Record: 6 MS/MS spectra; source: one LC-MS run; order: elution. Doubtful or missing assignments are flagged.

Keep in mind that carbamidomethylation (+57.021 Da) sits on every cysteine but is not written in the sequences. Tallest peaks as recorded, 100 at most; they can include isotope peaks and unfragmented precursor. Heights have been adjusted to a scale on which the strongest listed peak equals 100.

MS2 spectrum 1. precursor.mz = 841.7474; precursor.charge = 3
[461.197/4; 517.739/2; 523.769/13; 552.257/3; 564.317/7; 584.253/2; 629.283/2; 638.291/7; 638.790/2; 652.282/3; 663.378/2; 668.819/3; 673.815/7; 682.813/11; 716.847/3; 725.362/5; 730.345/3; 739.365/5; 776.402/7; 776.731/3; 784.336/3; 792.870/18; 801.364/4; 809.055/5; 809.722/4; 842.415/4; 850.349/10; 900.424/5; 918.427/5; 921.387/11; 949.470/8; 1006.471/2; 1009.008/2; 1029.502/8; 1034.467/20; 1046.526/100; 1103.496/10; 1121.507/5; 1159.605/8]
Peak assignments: no assignments
Match: not identified

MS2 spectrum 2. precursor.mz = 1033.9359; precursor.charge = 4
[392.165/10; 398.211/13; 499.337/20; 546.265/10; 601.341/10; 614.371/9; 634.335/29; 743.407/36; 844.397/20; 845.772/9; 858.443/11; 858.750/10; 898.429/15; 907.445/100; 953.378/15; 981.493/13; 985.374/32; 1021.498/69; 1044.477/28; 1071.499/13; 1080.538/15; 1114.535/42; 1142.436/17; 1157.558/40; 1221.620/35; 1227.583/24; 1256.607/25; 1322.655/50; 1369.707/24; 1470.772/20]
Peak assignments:
ion	m/z
y4	499.337
y5	614.371
y6	743.407
y7	858.443
y8	1021.498
y10	1221.620
y11	1322.655
y16²⁺	907.445
y16-H2O²⁺	898.429
y19-NH3²⁺	1071.499
y20-H3PO4²⁺	1114.535
Match: IFDEVM[Oxidation]GCFSDS[Phospho]PPQS[Phospho]PTFPEAGHTSLYDEDKVPR selected as M+1 0.50; else IFDEVM[Oxidation]GCFSDS[Phospho]PPQSPT[Phospho]FPEAGHTSLYDEDKVPR selected as M+1 0.15; else IFDEVM[Oxidation]GCFS[Phospho]DSPPQS[Phospho]PTFPEAGHTSLYDEDKVPR selected as M+1 0.10; else anything else 0.25
These differ only in where the modification sits.

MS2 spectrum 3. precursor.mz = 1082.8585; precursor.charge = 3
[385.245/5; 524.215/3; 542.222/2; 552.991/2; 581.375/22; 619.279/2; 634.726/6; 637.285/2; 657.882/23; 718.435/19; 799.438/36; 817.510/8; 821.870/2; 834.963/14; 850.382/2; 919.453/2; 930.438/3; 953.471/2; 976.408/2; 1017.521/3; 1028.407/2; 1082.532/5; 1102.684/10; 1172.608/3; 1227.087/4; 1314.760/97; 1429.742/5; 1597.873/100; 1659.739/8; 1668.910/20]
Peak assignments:
ion	m/z
y5	581.375
y6	718.435
y7	817.510
y10	1102.684
y12	1314.760
y12²⁺	657.882
y15	1597.873
y15²⁺	799.438
y16	1668.910
y16²⁺	834.963
y22²⁺	1227.087
int(TAIV)	385.245
Match: SSSSQTLTQFDS[Phospho]NIAPADPDTAIVHPVPIR selected as M+2 0.25; else SSSS[Phospho]QTLTQFDSNIAPADPDTAIVHPVPIR selected as M+2 0.15; else SSS[Phospho]SQTLTQFDSNIAPADPDTAIVHPVPIR selected as M+2 0.10; else SS[Phospho]SSQTLTQFDSNIAPADPDTAIVHPVPIR selected as M+2 0.10; else anything else 0.40
These differ only in where the modification sits.

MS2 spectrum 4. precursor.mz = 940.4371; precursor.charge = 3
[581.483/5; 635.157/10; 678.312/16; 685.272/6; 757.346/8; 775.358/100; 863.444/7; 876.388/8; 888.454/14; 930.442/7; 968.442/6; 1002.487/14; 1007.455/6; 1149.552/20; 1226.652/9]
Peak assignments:
ion	m/z
y6	678.312
y7	775.358
y8	888.454
y9	1002.487
y10	1149.552
y7-H2O	757.346
b8-H3PO4	930.442
Match: YHFSNLVS[Phospho]PTNLSQFNLPGPSMMR selected as M+2 0.60; else YHFS[Phospho]NLVSPTNLSQFNLPGPSMMR selected as M+2 0.15; else YHFSNLVSPTNLS[Phospho]QFNLPGPSMMR selected as M+2 0.05; else anything else 0.20
These differ only in where the modification sits.
Protein match: Neuron navigator 3 (NAV3, Q8IVL0)

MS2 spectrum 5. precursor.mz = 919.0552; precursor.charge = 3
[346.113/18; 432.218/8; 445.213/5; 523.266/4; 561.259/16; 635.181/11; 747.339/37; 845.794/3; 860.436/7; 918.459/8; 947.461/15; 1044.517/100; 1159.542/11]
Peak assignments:
ion	m/z
y3	432.218
y4	561.259
y5	747.339
y6	860.436
y7	947.461
y8	1044.517
Match: TEDVMFISDNES[Phospho]FNPSLWEEQR selected as M+2 0.40; else TEDVMFIS[Phospho]DNESFNPSLWEEQR selected as M+2 0.25; else T[Phospho]EDVMFISDNESFNPSLWEEQR selected as M+2 0.20; else T[Phospho]EDVMFISDNESFN[Deamidated]PSLWEEQR selected as M+1 0.05
Protein match: Erbin (ERBIN, Q96RT1)

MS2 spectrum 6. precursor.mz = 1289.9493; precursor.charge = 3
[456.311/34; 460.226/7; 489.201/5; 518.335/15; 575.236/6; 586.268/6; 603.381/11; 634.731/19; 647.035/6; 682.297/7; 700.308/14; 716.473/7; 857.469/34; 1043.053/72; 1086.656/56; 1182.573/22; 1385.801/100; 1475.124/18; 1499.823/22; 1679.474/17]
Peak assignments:
ion	m/z
y4	456.311
y5	603.381
y6	716.473
y10	1086.656
y13	1385.801
y14	1499.823
y19²⁺	1043.053
b26-NH3²⁺	1475.124
int(PNMDKN)	700.308
Match: LLPSFQDS[Phospho]EDDDDILPNMDKNPTTPSSVIFPLVK 0.30; else LLPS[Phospho]FQDSEDDDDILPNMDKNPTTPSSVIFPLVK 0.30; else anything else 0.40
These differ only in where the modification sits.

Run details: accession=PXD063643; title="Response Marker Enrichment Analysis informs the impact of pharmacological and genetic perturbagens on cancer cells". Source organism: Homo sapiens. This study builds and validates an enrichment method, Response Marker Enrichment Analysis, for inferring the effects of drugs on cancer cells from proteomics data. In this phosphoproteomics set, three acute myeloid leukaemia cell lines (P31/FUJ, MV4-11, HL-60) were treated with cytarabine for 2, 6 or 24 hours or left as controls, in triplicate, to build compound activity marker signatures. Conditions of this sample: strain: MV4-11; material: acute myeloid leukaemia cell line cells; health: acute myeloid leukaemia; treatment: cytarabine; dose: 2 µM; time: 24 h; extract: phosphopeptide enrichment (TiO2). Digestion protease: trypsin. Spectrometer: Q Exactive.